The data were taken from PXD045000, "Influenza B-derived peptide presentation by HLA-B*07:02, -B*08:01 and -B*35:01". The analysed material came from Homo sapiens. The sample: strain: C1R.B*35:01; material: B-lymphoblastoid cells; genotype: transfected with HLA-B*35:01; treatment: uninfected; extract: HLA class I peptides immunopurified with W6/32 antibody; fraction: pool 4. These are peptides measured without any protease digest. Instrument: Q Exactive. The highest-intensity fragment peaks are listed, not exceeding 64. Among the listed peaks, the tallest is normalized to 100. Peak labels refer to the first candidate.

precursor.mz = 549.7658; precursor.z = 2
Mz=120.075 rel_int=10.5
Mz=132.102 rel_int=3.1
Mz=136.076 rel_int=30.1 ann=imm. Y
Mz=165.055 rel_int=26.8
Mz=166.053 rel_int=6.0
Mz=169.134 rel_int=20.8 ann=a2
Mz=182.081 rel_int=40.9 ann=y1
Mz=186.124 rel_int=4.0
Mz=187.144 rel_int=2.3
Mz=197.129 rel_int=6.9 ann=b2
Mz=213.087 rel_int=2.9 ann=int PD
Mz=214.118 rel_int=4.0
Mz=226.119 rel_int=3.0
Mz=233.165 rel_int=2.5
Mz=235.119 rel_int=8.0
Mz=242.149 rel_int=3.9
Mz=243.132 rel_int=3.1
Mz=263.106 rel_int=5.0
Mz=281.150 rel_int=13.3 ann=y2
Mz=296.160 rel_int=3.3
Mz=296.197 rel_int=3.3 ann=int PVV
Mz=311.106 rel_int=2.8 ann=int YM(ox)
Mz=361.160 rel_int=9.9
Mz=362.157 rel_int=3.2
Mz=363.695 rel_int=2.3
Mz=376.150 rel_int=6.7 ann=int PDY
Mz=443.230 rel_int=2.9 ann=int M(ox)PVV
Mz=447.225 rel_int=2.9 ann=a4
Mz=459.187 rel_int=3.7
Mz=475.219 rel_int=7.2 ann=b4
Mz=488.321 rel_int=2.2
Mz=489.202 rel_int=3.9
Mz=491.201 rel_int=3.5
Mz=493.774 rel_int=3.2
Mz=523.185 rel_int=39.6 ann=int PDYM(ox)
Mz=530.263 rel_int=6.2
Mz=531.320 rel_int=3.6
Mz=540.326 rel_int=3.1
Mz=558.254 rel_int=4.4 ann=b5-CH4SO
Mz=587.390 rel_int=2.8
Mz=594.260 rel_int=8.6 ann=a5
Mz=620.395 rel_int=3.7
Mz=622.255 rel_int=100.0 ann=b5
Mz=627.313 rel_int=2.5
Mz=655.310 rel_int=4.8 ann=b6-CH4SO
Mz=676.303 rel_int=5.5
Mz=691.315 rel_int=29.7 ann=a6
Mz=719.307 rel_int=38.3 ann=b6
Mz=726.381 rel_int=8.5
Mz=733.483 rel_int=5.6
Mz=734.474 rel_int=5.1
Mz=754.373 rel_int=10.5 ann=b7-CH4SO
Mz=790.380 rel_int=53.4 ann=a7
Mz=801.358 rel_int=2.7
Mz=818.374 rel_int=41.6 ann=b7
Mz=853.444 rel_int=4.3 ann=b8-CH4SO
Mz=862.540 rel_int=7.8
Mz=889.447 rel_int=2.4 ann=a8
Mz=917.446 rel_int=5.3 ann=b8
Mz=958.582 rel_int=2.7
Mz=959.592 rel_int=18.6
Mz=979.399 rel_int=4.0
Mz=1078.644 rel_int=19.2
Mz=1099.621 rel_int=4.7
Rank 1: VPDYM(ox)PVVY - firm, 99%
Modified residues: oxidation on M5
Theoretical neutral mass: 1097.5103 Da
Mass error: +6.1 ppm
Share of listed intensity explained: 68%
Residues the ladder does not order: V1-P2, D3-Y4